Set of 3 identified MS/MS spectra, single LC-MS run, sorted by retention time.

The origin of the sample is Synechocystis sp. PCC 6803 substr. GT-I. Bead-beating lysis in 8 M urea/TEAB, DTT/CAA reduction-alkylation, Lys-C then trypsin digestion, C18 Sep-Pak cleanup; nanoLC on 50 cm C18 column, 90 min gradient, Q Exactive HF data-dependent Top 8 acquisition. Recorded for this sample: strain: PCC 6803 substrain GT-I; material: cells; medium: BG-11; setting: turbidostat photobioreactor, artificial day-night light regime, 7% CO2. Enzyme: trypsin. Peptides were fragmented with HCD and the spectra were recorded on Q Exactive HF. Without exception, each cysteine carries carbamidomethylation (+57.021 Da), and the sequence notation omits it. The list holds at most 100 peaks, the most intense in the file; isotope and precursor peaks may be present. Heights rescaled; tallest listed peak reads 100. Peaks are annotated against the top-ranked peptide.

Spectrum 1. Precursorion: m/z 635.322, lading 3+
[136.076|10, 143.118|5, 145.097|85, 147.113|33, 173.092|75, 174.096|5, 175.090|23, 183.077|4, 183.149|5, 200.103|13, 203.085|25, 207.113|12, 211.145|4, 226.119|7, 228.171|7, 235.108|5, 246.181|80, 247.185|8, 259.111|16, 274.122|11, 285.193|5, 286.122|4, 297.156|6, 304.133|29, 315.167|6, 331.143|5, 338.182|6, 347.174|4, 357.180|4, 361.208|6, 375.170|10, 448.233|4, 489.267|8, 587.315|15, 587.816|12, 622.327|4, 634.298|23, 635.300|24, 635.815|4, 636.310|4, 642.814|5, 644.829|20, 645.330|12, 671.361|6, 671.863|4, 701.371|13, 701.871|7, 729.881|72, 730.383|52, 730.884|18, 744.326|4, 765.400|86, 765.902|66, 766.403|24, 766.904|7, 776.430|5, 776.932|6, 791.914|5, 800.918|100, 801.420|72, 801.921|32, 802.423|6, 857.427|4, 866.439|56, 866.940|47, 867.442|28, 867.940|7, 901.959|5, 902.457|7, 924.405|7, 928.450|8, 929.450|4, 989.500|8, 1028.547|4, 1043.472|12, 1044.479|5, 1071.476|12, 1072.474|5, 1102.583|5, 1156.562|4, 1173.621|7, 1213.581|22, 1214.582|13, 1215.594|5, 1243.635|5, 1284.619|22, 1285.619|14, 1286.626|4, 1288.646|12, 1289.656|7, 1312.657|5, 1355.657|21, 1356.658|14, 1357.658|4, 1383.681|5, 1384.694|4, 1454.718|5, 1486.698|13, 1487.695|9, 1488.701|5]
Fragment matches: 147.113 -> y1+; 246.181 -> y2+; 361.208 -> y3+; 489.267 -> y5+; 989.500 -> y9+; 1102.583 -> y10+; 1173.621 -> y11+; 587.315 -> y11++; 1288.646 -> y12+; 644.829 -> y12++; 701.371 -> y13++; 729.881 -> y14++; 765.400 -> y15++; 800.918 -> y16++; 866.439 -> y17++; 901.959 -> y18++; 173.092 -> b2+; 304.133 -> b3+; 375.170 -> b4+; 228.171 -> y2-H2O+; 791.914 -> y16-H2O++; 857.427 -> y17-H2O++; 286.122 -> b3-H2O+; 1454.718 -> b15-H2O+; 145.097 -> a2+; 347.174 -> a4+; 175.090 -> internal AM-CO; 200.103 -> internal AAG; 203.085 -> internal AM; 274.122 -> internal AMA; 331.143 -> internal MAAG; 174.096 -> b2+ iso1; 247.185 -> y2+ iso1; 587.816 -> y11++ iso1; 645.330 -> y12++ iso1; 701.871 -> y13++ iso1; 730.383 -> y14++ iso1; 730.884 -> y14++ iso2; 765.902 -> y15++ iso1; 766.403 -> y15++ iso2; 766.904 -> y15++ iso3; 801.420 -> y16++ iso1; 801.921 -> y16++ iso2; 802.423 -> y16++ iso3; 866.940 -> y17++ iso1; 867.442 -> y17++ iso2; 867.940 -> y17++ iso3; 902.457 -> y18++ iso1; 1289.656 -> y12+ iso1
Match: TAMAAGIDAINRTEGADVK, 99%
Calculated monoisotopic mass: 1902.9469 Da; Backbone bonds with an ion: 14 of 18

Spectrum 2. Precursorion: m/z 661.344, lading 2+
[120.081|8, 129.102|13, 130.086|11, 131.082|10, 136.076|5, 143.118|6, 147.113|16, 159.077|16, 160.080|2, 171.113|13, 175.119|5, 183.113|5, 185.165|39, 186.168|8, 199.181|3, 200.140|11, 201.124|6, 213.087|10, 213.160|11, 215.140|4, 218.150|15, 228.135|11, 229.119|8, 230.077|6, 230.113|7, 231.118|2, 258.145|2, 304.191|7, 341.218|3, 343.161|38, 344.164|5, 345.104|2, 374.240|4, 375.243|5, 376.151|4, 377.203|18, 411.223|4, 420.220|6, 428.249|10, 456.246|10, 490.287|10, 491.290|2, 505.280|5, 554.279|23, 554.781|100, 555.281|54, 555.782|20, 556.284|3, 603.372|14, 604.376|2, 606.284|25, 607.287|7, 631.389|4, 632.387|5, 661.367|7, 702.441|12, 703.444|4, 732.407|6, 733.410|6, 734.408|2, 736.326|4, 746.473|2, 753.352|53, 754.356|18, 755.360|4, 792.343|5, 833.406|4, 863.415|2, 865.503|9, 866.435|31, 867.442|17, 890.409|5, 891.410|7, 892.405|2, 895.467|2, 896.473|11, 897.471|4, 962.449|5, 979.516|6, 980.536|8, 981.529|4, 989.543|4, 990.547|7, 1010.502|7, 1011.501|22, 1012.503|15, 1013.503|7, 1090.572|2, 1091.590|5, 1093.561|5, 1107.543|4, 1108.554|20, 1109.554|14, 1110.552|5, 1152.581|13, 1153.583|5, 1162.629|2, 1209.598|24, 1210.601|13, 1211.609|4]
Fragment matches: 175.119 -> y1+; 420.220 -> y4+; 606.284 -> y6+; 753.352 -> y7+; 866.435 -> y8+; 979.516 -> y9+; 1093.561 -> y10+; 229.119 -> b2+; 343.161 -> b3+; 456.246 -> b4+; 736.326 -> y7-NH3+; 201.124 -> a2+; 428.249 -> a4+; 341.218 -> internal NLL; 120.081 -> F immonium; 344.164 -> b3+ iso1; 607.287 -> y6+ iso1; 754.356 -> y7+ iso1; 755.360 -> y7+ iso2; 867.442 -> y8+ iso1
Match: LDNLLFGESASR, 99%
Calculated monoisotopic mass: 1320.6674 Da; Backbone bonds with an ion: 7 of 11
Likely interfering peptide: LGGDDYVLLTEK, 2+, precursor 661.85. Ions: 147.113 -> y1+; 171.113 -> b2+; 228.135 -> b3+; 377.203 -> y3+; 490.287 -> y4+; 603.372 -> y5+; 702.441 -> y6+; 833.406 -> b8+; 865.503 -> y7+; 980.536 -> y8+; 1152.581 -> y10+; 1209.598 -> y11+

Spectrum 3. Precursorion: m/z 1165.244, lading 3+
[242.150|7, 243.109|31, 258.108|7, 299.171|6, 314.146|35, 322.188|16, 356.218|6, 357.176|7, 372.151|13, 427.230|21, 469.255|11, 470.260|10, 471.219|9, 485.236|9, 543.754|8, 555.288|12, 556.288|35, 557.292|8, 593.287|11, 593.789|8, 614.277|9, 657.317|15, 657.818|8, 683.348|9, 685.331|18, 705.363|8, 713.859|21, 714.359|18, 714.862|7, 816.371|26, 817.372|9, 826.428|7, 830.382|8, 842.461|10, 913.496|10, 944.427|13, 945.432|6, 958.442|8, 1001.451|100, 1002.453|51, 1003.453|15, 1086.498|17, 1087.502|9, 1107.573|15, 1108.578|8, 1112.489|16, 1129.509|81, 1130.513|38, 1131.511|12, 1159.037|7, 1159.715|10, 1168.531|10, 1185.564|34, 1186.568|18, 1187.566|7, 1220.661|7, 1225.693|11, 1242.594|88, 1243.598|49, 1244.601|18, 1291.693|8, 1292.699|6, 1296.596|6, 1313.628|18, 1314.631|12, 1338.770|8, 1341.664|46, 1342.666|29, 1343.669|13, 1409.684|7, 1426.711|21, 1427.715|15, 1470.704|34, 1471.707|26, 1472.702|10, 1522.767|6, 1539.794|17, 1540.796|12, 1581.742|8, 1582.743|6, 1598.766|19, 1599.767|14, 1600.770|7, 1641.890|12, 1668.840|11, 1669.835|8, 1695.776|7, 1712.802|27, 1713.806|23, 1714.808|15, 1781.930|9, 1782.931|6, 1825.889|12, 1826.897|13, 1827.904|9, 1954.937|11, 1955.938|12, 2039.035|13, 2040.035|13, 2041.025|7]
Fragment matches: 322.188 -> y2+; 469.255 -> y3+; 556.288 -> y4+; 685.331 -> y5+; 816.371 -> y6+; 944.427 -> y7+; 1001.451 -> y8+; 1129.509 -> y9+; 1242.594 -> y10+; 1341.664 -> y11+; 1470.704 -> y12+; 1598.766 -> y13+; 1712.802 -> y14+; 1825.889 -> y15+; 1954.937 -> y16+; 243.109 -> b2+; 314.146 -> b3+; 427.230 -> b4+; 555.288 -> b5+; 683.348 -> b6+; 830.382 -> b7+; 958.442 -> b8+; 1086.498 -> b9+; 1185.564 -> b10+; 1313.628 -> b11+; 1426.711 -> b12+; 1539.794 -> b13+; 1668.840 -> b14+; 1781.930 -> b15+; 1112.489 -> y9-NH3+; 1581.742 -> y13-NH3+; 1695.776 -> y14-NH3+; 1296.596 -> b11-NH3+; 1409.684 -> b12-NH3+; 1522.767 -> b13-NH3+; 242.150 -> internal LQ; 258.108 -> internal QE; 299.171 -> internal IQG; 356.218 -> internal LLE; 357.176 -> internal ELN; 372.151 -> internal NQE; 470.260 -> internal LELN; 471.219 -> internal NQEV; 485.236 -> internal ELNQ; 557.292 -> y4+ iso1; 817.372 -> y6+ iso1; 945.432 -> y7+ iso1; 1002.453 -> y8+ iso1; 1003.453 -> y8+ iso2; 1087.502 -> b9+ iso1; 1130.513 -> y9+ iso1; 1131.511 -> y9+ iso2; 1186.568 -> b10+ iso1; 1187.566 -> b10+ iso2; 1243.598 -> y10+ iso1; 1244.601 -> y10+ iso2; 1314.631 -> b11+ iso1; 1342.666 -> y11+ iso1; 1343.669 -> y11+ iso2; 1427.715 -> b12+ iso1; 1471.707 -> y12+ iso1; 1472.702 -> y12+ iso2; 1540.796 -> b13+ iso1; 1582.743 -> y13-NH3+ iso1; 1599.767 -> y13+ iso1; 1600.770 -> y13+ iso2; 1669.835 -> b14+ iso1; 1713.806 -> y14+ iso1; 1714.808 -> y14+ iso2; 1782.931 -> b15+ iso1; 1826.897 -> y15+ iso1; 1827.904 -> y15+ iso2; 1955.938 -> y16+ iso1
Match: NQALQQM[Oxidation]QQVQLLELNQEVIQGQMESFFR, 99%
Calculated monoisotopic mass: 3492.7130 Da; Backbone bonds with an ion: 26 of 28